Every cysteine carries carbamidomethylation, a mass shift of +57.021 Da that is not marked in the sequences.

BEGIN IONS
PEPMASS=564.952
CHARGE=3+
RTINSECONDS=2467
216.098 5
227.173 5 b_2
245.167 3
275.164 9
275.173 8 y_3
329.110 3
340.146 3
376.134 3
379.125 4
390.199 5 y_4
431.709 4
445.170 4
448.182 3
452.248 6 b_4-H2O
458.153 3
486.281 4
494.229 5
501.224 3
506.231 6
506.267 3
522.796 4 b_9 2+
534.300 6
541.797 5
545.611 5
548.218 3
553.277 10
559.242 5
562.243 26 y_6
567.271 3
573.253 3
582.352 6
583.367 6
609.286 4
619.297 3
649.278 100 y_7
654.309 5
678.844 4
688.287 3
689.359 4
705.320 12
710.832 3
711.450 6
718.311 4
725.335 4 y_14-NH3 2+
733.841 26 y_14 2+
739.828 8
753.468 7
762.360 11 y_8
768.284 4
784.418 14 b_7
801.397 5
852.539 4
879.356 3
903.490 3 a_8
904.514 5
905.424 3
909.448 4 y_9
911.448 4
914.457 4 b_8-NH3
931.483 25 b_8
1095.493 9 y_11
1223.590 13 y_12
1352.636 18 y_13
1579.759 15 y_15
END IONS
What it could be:
#1 LLNEKGEFLSGDDGAK: 99%
Elemental formula: C73H117N19O27
Monoisotopic mass: 1691.8366 Da
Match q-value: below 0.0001
Protein: Phosphomannomutase (Fjoh_4504, A5FBA9)
Residues whose order the peaks leave open: G6-E7, G11-D12, G14-K16

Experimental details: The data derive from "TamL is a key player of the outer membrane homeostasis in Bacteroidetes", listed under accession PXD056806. The sample was prepared from Flavobacterium johnsoniae. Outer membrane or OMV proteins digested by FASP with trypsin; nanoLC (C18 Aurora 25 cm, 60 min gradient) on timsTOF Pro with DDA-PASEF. Sample conditions: medium: CYE medium. Enzyme used for proteolysis: trypsin. Acquisition was done on timsTOF Pro.